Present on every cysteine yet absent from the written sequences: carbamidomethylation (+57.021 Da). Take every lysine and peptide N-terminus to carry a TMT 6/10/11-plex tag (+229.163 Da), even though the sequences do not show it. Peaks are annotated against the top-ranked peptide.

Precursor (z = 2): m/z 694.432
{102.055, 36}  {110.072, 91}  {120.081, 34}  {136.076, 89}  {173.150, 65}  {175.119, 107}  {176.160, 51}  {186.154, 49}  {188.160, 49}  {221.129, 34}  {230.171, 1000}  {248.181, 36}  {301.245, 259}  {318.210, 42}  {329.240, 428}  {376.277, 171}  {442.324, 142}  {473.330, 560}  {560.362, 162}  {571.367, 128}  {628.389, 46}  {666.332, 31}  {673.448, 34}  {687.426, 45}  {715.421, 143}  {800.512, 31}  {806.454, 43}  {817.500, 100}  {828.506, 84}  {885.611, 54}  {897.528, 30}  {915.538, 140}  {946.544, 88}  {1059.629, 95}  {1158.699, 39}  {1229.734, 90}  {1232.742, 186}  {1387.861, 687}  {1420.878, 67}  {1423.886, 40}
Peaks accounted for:
- y1 +K, 376.277
- y2 +P, 473.330
- y3 +S, 560.362
- y4 +L, 673.448
- y6 +GS, 817.500
- y7 +E, 946.544
- y8 +I, 1059.629
- b1 +V, 329.240
- b2 +I, 442.324
- b3 +E, 571.367
- b4 +G, 628.389
- b5 +S, 715.421
- b6 +L, 828.506
- b7 +S, 915.538
- b7-H2O, 897.528
- a1, 301.245
- a5, 687.426
- a6, 800.512
- parent, 1387.861
- Imm-E, 102.055
- cleaved tag, 230.171
What it could be:
1. VIEGSLSPK - very high
Monoisotopic mass: 1386.8488 Da; Taxon: Homo sapiens; Measured neutral mass: 1386.849 Da; Order not shown by the fragments: none

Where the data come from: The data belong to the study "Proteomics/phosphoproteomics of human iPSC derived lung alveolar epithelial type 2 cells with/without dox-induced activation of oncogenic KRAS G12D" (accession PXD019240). Taxon: Homo sapiens. Conditions of this sample: strain: iPSC line with NKX2-1 GFP and SFTPC tdTomato reporters; material: iPSC-derived alveolar epithelial type 2 cells; genotype: doxycycline-inducible KRAS G12D in AAVS1; extract: whole proteome; tmt mix: doxycycline vs vehicle. Enzyme used for proteolysis: trypsin. Measured on Q Exactive HF-X. Where isotope peaks gave a fragment's charge, it was converted to its singly charged m/z.